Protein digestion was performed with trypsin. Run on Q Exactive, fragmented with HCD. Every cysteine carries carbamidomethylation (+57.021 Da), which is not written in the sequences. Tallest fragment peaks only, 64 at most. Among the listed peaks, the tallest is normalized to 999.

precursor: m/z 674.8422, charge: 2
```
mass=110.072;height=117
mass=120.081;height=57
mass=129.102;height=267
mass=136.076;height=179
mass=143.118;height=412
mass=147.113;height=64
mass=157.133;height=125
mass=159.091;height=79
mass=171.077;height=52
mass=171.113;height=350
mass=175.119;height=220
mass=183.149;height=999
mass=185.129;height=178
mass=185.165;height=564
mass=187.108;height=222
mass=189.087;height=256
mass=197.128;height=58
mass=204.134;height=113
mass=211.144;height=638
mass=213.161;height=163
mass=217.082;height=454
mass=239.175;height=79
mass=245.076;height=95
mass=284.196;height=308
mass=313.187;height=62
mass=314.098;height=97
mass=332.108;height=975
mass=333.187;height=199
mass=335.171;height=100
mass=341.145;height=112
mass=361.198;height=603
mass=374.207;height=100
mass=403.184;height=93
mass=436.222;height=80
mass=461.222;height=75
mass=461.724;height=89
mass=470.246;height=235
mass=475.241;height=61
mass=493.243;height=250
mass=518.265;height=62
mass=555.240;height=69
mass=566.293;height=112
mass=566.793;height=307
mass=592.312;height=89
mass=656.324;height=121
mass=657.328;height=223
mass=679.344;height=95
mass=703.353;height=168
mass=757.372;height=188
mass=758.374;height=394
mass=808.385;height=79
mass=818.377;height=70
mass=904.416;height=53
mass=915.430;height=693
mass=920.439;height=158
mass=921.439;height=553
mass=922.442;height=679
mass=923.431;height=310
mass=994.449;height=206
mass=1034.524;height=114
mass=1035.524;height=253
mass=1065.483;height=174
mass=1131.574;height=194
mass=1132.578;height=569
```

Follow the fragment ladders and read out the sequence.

For precursor m/z 674.8422 and charge 2+: neutral mass 1347.670 Da.

Here is the y series, read from the C-terminus and starting from water plus a proton (19.018):
y1 147.113: +128.095 = K
y2 204.134: +57.021 = G
y3 335.171: +131.037 = M
y4 436.222: +101.051 = T
y5 493.243: +57.021 = G
y6 592.312: +99.069 = V
y7 679.344: +87.032 = S
y8 808.385: +129.041 = E
y ion 994.449: +186.064 = a gap that may be W, or A + D, or E + G (this step gives no order)
y ion 1065.483: +71.034 = A
Subtract the last y ion from the whole peptide (MH+): 283.19 = a gap of unknown composition

b ladder, read from the N-terminal end, beginning with a proton (1.007):
b2 171.113: +170.106 = a gap that may be A + V, or G + L/I (this step gives no order)
b3 284.196: +113.083 = L/I
b ion 757.372: +473.176 = a gap of unknown composition

That gives [170.106]LA[186.064]ESVGTMGK; these steps do not settle the rest. L is written for L/I.

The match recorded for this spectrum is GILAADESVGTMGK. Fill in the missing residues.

The gap of 170.106 is GI, calculated 170.106.
The gap of 186.064 is AD, calculated 186.064.
Whole peptide: calculated 1347.670 Da, measured 1347.670.

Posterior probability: 99%
Assigned peaks:
internal DES 332.108
a2 143.118
b2 171.113
b3 284.196
y1-H2O 129.102
y5 493.243
y2-NH3 187.108
y10 994.449
b8 757.372
y11 1065.483
y2 204.134
y3 335.171
internal DES-H2O 314.098
y7 679.344
y6 592.312
y4 436.222
y8 808.385
y1 147.113